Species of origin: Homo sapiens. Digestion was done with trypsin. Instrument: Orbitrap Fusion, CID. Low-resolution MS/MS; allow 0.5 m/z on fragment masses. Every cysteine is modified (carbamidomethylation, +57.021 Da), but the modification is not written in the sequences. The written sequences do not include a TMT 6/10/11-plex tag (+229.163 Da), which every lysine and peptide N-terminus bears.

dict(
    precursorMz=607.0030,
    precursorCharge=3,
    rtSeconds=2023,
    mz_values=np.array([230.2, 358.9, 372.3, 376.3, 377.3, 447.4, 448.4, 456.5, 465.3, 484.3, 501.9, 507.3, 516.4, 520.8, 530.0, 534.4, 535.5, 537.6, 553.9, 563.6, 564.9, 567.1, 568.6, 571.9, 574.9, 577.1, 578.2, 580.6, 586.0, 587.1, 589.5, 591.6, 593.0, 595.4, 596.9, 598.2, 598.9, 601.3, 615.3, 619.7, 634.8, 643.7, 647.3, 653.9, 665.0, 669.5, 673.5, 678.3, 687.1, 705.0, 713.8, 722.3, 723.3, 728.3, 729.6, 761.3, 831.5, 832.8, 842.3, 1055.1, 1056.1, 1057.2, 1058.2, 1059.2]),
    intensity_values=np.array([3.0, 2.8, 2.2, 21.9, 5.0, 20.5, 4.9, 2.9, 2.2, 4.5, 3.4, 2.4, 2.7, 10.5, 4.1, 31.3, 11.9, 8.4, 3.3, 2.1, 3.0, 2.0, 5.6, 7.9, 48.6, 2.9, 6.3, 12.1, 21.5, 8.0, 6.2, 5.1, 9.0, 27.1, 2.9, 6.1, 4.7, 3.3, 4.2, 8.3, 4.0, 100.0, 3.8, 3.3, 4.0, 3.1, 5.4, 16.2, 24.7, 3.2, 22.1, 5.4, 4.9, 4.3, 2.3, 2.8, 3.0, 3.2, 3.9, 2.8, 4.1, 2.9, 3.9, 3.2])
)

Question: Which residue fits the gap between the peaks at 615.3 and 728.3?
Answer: The gap is 113.0, which matches leucine or isoleucine (L/I), residue mass 113.1.

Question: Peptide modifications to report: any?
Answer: No modifications to list.

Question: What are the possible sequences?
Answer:
* QQEINSENLSAK, probability 99%

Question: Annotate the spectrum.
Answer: y1+ (376.3); y1+ 13C (377.3); y2+ (447.4); y2+ 13C (448.4); b6++ (465.3); y3-H2O+ (516.4); b7-H2O++ (520.8); y3+ (534.4); y3+ 13C (535.5); b3+ (615.3); b9++ (643.7); y4+ (647.3); b10-H2O++ or b10-NH3++ (678.3); b10++ (687.1); b11-H2O++ or b11-NH3++ (713.8); b4+ (728.3)

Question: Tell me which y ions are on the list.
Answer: y1, y2, y3 and y4.

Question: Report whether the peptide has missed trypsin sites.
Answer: There are none.

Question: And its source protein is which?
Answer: N-alpha-acetyltransferase 16, NatA auxiliary subunit (NAA16, Q6N069), residues 579 to 590.

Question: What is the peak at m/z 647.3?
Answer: At m/z 647.3: y4+, corresponding to the last 4 residues (LSAK), charge 1+.